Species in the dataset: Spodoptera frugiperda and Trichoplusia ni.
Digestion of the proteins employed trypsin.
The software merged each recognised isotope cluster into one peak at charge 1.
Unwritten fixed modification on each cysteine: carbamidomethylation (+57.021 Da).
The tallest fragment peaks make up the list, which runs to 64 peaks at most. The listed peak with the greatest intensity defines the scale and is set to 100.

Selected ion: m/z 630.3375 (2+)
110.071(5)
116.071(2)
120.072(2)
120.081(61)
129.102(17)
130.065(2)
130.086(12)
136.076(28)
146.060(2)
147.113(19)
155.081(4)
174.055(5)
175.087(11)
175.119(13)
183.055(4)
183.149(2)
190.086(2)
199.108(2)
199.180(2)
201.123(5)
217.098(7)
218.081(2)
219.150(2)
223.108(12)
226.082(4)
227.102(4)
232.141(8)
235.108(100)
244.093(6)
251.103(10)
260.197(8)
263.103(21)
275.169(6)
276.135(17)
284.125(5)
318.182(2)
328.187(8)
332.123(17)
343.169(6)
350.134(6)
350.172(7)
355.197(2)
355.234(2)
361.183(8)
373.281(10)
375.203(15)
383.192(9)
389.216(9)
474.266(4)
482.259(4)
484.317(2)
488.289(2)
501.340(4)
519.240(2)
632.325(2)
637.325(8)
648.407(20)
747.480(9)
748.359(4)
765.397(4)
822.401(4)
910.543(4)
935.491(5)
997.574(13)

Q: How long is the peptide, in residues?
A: Peptide length = 10 residues.

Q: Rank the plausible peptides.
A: DFSYVFQLLK
Est. probability: 0.99

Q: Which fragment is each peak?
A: 120.081 = Imm-F, 129.102 = y1-H2O, 130.086 = y1-NH3, 136.076 = Imm-Y, 147.113 = y1, 223.108 = SY-CO internal, 235.108 = a2, 251.103 = SY internal, 260.197 = y2, 263.103 = b2, 276.135 = FQ internal, 332.123 = b3-H2O, 350.134 = b3, 350.172 = SYV internal, 355.234 = QLL internal, 373.281 = y3, 375.203 = VFQ internal, 389.216 = FQL internal, 484.317 = y4-NH3, 488.289 = VFQL internal, 501.340 = y4, 648.407 = y5, 747.480 = y6, 910.543 = y7, 997.574 = y8

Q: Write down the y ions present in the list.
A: y1, y2, y3, y4, y5, y6, y7 and y8.